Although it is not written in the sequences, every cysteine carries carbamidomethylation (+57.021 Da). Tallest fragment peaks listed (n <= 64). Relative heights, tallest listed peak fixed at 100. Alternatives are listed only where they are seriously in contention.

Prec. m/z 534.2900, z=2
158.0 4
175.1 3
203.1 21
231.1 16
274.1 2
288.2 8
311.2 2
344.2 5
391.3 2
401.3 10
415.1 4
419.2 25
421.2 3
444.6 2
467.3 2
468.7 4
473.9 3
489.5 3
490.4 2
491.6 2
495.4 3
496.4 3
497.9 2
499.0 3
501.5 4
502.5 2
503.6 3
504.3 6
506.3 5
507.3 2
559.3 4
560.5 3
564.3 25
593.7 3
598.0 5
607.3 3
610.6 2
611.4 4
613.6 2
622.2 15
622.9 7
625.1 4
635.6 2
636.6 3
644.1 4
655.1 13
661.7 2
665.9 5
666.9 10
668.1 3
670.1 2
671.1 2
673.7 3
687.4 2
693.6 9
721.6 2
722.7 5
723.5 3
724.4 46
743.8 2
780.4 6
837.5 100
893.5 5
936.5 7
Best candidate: MVLCYLIR
Confidence in the match: 99%
Molecular formula: C48H82N12O11S2
Precursor error: -1.2 ppm
Share of listed intensity explained: 61%
Order taken from the database: none
Explained peaks:
- y6+, 837.5
- y5+, 724.4
- y6++, 419.2
- y4+, 564.3
- a2+, 203.1
- b2+, 231.1
- y3+, 401.3
- y2+, 288.2
- y7+, 936.5
- b6+, 780.4
- b4+, 504.3
- b3+, 344.2
- b7+, 893.5
- y1+, 175.1

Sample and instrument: The study covers Mus musculus and Rattus norvegicus. Conditions of this sample: material: brain membrane fraction; treatment: affinity purification with anti-NRX1A; method: Orbitrap Elite, CID top10. Digested with trypsin. Fragment ions were generated by CID. Expect fragment mass errors of up to 0.5 m/z.